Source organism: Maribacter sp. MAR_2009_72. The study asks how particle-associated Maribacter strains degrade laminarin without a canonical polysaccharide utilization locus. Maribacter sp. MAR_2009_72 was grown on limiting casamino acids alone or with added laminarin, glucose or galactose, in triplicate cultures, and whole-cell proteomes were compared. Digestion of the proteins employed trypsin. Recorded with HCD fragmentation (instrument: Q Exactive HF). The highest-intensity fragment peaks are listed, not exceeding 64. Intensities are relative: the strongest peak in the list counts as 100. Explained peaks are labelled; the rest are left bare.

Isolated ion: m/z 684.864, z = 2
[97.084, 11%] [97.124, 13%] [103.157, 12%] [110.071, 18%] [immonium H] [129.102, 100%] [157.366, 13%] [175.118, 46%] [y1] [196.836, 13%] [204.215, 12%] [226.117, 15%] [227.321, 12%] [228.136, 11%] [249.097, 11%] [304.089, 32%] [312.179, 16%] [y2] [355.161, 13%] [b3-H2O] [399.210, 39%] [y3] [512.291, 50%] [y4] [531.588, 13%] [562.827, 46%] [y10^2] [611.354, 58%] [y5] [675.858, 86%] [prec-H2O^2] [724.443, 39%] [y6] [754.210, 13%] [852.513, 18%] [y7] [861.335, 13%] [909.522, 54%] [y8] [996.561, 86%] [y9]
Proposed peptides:
#1 EDKSGQLVLSHR: firm, 99%
Modifications: none
Molecular formula: C57H97N19O20
Calculated monoisotopic mass: 1367.7157 Da
Share of listed intensity explained: 66%
Bond coverage: 10 of 11
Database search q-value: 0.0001
Precursor neutral mass: 1367.713 Da